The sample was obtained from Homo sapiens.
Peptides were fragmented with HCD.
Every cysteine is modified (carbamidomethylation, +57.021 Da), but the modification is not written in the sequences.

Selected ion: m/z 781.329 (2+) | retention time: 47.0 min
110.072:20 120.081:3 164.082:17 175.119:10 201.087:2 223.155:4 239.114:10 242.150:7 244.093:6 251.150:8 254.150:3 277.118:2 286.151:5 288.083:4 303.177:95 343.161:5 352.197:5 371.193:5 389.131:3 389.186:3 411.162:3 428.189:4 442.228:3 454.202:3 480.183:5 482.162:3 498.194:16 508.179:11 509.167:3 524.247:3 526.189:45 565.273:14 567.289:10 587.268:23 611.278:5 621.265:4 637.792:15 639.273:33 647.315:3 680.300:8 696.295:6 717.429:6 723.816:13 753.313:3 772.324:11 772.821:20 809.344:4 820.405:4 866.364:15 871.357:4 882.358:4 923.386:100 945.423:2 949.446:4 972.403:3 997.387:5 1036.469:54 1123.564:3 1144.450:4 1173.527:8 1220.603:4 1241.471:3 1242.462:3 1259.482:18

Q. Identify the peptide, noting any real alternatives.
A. N[Deamidated]GDTHLGGEDFDQR [firm, 99%]

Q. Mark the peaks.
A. y8 (923.386), y2 (303.177), y9 (1036.469), b5 (526.189), b6 (639.273), y10^2 (587.268), p-NH3^2 (772.821), immonium H (110.072), b12 (1259.482), a5 (498.194), y11^2 (637.792), y7 (866.364), y4 (565.273), y13^2 (723.816), b5-H2O (508.179), p-H2O^2 (772.324), y1 (175.119), int TH (239.114), int HL (251.150), y5 (680.300), y10 (1173.527), int DQ (244.093), b7 (696.295), y2-NH3 (286.151), b10 (997.387), a6 (611.278), int THL (352.197), b3 (288.083), int HL-CO (223.155), b9 (882.358), b6-H2O (621.265), y6 (809.344), b11 (1144.450), b12-NH3 (1242.462), b4 (389.131), immonium F (120.081), int GDTH (411.162), b5-NH3 (509.167), b12-H2O (1241.471), b8 (753.313)

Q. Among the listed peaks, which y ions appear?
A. y1, y2, y4, y5, y6, y7, y8, y9, y10, y11 and y13.

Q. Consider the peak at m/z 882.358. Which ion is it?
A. The signal at m/z 882.358 is annotated b9: the first 9 residues (NGDTHLGGE), charge 1+.